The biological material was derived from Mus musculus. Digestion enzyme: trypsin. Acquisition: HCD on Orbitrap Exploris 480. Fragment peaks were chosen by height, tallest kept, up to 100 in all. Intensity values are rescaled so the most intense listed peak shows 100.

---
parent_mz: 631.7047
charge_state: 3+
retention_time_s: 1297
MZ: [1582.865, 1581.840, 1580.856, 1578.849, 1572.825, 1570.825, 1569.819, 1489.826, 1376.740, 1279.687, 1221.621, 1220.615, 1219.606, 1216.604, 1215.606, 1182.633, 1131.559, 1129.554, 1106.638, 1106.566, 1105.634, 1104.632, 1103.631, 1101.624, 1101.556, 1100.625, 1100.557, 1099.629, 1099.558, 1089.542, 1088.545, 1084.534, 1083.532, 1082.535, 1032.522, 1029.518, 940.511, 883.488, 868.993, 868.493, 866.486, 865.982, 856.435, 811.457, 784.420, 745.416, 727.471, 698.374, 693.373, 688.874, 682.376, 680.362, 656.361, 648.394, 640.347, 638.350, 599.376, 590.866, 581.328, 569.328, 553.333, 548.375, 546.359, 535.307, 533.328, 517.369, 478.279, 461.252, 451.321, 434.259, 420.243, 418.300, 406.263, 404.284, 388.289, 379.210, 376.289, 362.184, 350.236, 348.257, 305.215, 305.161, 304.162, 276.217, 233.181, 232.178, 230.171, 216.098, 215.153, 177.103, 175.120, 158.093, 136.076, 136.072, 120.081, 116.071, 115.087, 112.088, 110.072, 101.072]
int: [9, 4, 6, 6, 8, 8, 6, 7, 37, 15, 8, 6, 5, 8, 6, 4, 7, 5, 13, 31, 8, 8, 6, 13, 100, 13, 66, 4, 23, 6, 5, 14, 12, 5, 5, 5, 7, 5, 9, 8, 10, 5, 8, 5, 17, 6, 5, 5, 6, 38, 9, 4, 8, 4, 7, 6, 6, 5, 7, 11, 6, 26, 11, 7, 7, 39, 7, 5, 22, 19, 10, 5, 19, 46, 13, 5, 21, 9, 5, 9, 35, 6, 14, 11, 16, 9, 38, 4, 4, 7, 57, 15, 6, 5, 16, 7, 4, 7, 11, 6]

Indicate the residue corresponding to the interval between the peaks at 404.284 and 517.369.
A gap of 113.085 fits leucine or isoleucine (L/I), residue mass 113.084.

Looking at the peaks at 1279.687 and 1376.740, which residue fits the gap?
Taking the difference yields 97.053, in agreement with proline (P), residue mass 97.053.

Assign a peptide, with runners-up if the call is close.
[TMTpro]-VLPPSTEK[TMTpro]EER [99%]

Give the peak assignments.
175.120 (y1), 304.162 (y2), 1182.633 (y7), 1279.687 (y8), 640.347 (y8++), 1376.740 (y9), 688.874 (y9++), 1489.826 (y10), 745.416 (y10++), 404.284 (b1), 517.369 (b2), 158.093 (y1-NH3), 680.362 (y9-NH3++), 376.289 (a1), 112.088 (Imm-R-NH3), 305.215 (whole tag)
Likely interfering peptide: [TMTpro]-TYSQVGFR/2 at m/z 631.35, with 379.210 (y3), 478.279 (y4), 569.328 (b2), 656.361 (b3), 693.373 (y6), 784.420 (b4), 856.435 (y7), 883.488 (b5), 940.511 (b6)